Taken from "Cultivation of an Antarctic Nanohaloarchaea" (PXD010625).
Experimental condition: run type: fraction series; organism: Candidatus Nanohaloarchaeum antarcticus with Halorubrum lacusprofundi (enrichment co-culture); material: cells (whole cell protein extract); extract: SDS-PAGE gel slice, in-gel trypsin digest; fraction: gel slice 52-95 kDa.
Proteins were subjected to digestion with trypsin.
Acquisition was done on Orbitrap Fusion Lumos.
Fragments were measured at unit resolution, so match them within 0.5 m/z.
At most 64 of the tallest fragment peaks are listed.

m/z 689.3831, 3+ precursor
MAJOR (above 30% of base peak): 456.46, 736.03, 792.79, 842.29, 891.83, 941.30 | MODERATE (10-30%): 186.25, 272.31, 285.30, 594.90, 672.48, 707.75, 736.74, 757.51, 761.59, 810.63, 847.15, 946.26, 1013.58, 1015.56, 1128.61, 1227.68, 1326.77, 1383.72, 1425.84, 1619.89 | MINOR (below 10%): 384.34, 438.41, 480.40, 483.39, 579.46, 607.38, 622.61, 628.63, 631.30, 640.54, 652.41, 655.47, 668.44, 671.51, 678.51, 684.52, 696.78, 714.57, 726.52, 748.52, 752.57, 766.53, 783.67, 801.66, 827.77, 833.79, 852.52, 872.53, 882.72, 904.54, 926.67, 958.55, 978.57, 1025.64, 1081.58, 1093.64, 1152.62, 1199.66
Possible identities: {"GQVVVIGATNRVDSVDPALR": 0.99}
Mods: none | Bond coverage: 10 of 19 | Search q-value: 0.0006
Annotated peaks: y4 = 456.46; y7 = 757.51; y8 = 872.53; y13++ = 707.75; y14++ = 736.03; y15++ = 792.79; y16++ = 842.29; y17++ = 891.83; y17+++ = 594.90; y18++ = 941.30; b2 = 186.25; b3 = 285.30; b4 = 384.34; b5 = 483.39; b13++ = 655.47; b15++ = 748.52; y4-H2O = 438.41; y6-H2O = 652.41; y15-H2O++ = 783.67; y17-H2O++ = 882.72; b6-NH3 = 579.46